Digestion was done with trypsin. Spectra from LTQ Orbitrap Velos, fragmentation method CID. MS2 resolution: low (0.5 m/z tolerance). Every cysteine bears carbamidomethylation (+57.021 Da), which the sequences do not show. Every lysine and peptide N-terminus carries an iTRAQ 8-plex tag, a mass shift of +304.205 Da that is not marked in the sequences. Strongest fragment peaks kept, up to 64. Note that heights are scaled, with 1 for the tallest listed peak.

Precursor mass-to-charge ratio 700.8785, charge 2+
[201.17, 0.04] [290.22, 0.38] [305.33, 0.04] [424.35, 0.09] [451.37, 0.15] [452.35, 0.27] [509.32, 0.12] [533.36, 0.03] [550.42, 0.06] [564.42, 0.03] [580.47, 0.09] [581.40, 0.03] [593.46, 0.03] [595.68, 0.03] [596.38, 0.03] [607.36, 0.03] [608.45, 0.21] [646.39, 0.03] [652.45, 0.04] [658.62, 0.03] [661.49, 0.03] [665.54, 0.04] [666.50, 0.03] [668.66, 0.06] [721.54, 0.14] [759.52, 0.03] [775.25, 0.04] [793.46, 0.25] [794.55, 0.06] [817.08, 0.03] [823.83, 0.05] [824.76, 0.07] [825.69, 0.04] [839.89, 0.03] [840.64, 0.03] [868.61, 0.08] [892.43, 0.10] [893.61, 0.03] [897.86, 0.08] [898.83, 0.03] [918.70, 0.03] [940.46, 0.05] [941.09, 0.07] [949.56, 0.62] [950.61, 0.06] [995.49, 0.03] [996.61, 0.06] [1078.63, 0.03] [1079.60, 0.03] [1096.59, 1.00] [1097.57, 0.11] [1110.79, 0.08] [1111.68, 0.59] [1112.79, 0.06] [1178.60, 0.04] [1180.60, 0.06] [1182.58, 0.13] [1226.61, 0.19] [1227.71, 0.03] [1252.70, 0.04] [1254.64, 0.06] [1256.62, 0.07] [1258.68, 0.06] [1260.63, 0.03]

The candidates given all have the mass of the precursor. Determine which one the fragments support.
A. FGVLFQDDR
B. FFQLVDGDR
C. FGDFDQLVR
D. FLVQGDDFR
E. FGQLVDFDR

The peptide is FGVLFQDDR (A). The b and y ion matches total 13 for A, 6 for B, 5 for C, 5 for D and 7 for E.

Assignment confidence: 0.99
Peak identities: y(2) +DR at 290.22; y(4) +QD at 533.36; y(6) +LF at 793.46; y(7) +V at 892.43; y(8) +G at 949.56; b(1) +F at 452.35; b(2) +G at 509.32; b(3) +V at 608.45; b(4) +L at 721.54; b(5) +F at 868.61; b(6) +Q at 996.61; b(7) +D at 1111.68; b(8) +D at 1226.61; a(1) at 424.35; a(3) at 580.47; y(6) 13C at 794.55; y(7) 13C at 893.61; y(8) 13C at 950.61; b(7) 13C at 1112.79; b(8) 13C at 1227.71